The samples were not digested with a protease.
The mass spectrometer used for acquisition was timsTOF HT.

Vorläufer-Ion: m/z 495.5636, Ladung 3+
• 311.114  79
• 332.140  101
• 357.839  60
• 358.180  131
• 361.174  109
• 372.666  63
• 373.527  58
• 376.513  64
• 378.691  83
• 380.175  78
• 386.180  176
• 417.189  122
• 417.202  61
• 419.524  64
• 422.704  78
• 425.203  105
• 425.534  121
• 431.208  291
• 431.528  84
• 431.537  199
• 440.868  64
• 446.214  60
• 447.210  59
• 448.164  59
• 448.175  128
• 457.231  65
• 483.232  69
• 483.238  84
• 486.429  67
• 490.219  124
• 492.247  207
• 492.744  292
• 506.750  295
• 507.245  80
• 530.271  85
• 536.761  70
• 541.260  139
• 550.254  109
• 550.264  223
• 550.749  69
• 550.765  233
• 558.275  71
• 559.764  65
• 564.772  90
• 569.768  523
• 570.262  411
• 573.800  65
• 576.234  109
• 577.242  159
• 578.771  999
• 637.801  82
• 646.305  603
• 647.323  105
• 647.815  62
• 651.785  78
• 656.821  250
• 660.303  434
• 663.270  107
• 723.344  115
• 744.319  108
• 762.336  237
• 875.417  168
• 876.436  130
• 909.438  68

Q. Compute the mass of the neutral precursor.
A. 1483.669 Da. Working: subtract the proton mass 1.00728 from the m/z, then multiply by 3.

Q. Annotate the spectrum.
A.
723.344,y6
909.438,y8
311.114,b2
448.175,b3
576.234,b4
663.270,b5
332.140,b5++
762.336,b6
875.417,b7
506.750,b8++
550.254,b9++
578.771,b10++
660.303,b11++
446.214,y8-H2O++
647.323,y11-H2O++
744.319,b6-H2O
372.666,b6-H2O++
541.260,b9-H2O++
569.768,b10-H2O++
570.262,b10-NH3++
651.785,b11-NH3++
490.219,int. HHQS

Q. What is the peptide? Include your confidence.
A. [Acetyl]-MHHQSVLHSGYF
Conf.: 0.99
Other contenders: none in contention